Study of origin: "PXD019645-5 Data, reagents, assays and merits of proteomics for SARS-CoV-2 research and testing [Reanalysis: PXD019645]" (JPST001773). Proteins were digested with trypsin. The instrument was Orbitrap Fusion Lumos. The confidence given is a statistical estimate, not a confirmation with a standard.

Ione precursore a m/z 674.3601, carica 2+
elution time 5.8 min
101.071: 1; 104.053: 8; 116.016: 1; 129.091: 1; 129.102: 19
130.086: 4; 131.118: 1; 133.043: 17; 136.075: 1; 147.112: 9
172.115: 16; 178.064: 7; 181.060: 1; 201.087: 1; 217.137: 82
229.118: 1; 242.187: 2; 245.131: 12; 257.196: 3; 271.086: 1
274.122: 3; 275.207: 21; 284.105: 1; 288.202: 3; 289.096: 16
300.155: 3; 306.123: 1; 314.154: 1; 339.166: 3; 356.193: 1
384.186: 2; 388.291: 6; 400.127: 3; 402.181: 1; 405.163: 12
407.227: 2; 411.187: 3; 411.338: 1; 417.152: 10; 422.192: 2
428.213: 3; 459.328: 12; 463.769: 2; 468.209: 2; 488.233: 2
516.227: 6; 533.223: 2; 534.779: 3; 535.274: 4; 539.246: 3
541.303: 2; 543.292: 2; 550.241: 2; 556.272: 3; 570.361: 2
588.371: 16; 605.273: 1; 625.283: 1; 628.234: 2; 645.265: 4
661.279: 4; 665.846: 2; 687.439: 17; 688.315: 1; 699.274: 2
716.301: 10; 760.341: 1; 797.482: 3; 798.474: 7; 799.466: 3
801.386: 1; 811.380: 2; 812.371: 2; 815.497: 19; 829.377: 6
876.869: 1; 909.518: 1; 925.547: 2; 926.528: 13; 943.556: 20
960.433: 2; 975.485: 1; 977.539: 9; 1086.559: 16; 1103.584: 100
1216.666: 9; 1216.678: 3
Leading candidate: MIC[+57.0215]QQVEAIKK (99%)
Modifications: carbamidomethylation on C3; Precursor error: +0.5 ppm; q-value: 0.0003
Fragment ions: 101.071 Q immonium; 104.053 M immonium; 129.102 y1-H2O; 130.086 y1-NH3; 133.043 C(cam) immonium; 147.112 y1; 201.087 EA internal; 217.137 a2; 229.118 VE internal; 242.187 IK internal; 245.131 b2; 257.196 y2-H2O; 274.122 IC[+57.0215] internal; 275.207 y2; 289.096 C[+57.0215]Q internal; 300.155 VEA internal; 356.193 QQV internal; 388.291 y3; 402.181 IC[+57.0215]Q internal; 405.163 b3; 417.152 C[+57.0215]QQ internal; 428.213 QVEA internal; 459.328 y4; 463.769 y8-NH3(2+); 533.223 b4; 543.292 y9-H2O(2+); 570.361 y5-H2O; 588.371 y5; 661.279 b5; 665.846 precursor-NH3(2+); 687.439 y6; 760.341 b6; 797.482 y7-H2O; 798.474 y7-NH3; 815.497 y7; 925.547 y8-H2O; 926.528 y8-NH3; 943.556 y8; 960.433 b8; 1086.559 y9-NH3; 1103.584 y9; 1216.666 y10